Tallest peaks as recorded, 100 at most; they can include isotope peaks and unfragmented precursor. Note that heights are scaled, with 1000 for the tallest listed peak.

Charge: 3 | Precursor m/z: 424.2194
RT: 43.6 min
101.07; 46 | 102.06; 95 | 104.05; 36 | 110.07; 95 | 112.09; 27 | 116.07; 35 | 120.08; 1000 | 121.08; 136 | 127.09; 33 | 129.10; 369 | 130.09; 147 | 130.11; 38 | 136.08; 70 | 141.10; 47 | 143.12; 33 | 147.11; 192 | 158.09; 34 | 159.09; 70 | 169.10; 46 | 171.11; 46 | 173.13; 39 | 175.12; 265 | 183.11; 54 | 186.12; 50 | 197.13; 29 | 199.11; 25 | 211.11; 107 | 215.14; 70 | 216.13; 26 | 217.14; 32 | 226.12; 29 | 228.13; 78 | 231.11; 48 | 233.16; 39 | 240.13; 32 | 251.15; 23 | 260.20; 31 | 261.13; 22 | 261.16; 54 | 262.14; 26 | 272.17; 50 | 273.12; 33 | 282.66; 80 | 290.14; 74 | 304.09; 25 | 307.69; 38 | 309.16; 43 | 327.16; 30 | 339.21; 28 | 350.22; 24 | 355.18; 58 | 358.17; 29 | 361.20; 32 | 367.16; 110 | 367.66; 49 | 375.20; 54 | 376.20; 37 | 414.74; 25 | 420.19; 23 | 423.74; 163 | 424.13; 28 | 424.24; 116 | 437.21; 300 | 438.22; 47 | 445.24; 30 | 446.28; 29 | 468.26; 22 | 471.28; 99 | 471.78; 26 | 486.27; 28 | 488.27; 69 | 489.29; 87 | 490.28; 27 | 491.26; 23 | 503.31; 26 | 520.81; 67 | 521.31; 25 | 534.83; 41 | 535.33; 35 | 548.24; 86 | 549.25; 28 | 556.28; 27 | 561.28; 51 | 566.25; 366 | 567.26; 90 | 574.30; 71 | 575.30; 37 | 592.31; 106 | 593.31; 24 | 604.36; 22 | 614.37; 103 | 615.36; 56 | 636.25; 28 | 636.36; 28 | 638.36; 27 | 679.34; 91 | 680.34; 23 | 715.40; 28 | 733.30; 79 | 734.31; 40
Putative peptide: GKTTGFLEFDR
Assignment confidence: near certain
PTMs: none | Elemental formula: C57H87N15O18 | Monoisotopic mass: 1269.6354 Da | Matched intensity: 44% | Precursor neutral mass: 1269.636 Da
Matched peaks: 102.06: imm E | 112.09: imm R-17 | 120.08: imm F | 121.08: imm F 13C | 158.09: y1-17 | 169.10: b2-17 | 175.12: y1 | 186.12: b2 | 233.16: int. FL-28 | 261.16: int. FL | 273.12: y2-17 | 290.14: y2 | 420.19: y3-17 | 437.21: y3 | 438.22: y3 13C | 445.24: b5 | 491.26: b9^2 | 548.24: y4-18 | 549.25: y4-18 13C | 566.25: y4 | 567.26: y4 13C | 574.30: b6-18 | 575.30: b6-18 13C | 592.31: b6 | 593.31: b6 13C | 679.34: y5 | 680.34: y5 13C

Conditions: Species sampled: Maribacter sp. MAR_2009_72. The sample: strain: MAR_2009_72 (DSM 29384); material: cells; medium: HaHa_100V with 0.3 g/L casamino acids; treatment: galactose; dose: 2 g/L; time: harvest at OD600 0.25. Proteins were cut into peptides with trypsin. Fragmentation by HCD; spectra measured on Q Exactive HF.